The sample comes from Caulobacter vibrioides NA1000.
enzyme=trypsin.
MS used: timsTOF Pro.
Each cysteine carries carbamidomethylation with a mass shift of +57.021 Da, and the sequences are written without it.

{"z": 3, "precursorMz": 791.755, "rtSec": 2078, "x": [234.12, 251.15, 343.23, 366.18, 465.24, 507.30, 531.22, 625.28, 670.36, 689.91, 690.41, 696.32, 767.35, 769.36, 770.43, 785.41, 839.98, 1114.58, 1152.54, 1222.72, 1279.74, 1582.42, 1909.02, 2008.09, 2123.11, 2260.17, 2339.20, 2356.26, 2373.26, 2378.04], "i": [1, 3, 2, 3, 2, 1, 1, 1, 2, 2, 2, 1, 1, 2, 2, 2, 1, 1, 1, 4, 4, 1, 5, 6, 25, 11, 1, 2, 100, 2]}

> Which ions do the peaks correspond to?
343.23 = y3; 770.43 = y7; 1222.72 = y11; 1279.74 = y12; 689.91 = y13++; 1909.02 = y18; 2008.09 = y19; 2123.11 = y20; 2260.17 = y21; 251.15 = b2; 366.18 = b3; 465.24 = b4; 625.28 = b5; 696.32 = b6; 767.35 = b7; 2373.26 = precursor; 690.41 = y13++ isotope

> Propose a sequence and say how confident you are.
{"IHDVCAAIDVGPINKVEQAPVK": "99%"}

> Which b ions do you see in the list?
b2, b3, b4, b5, b6 and b7.

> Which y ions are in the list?
y3, y7, y11, y12, y13, y18, y19, y20 and y21.

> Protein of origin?
Proline iminopeptidase (CCNA_00357, A0A0H3C4C7), residues 372 to 393.

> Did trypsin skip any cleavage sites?
1, after K15.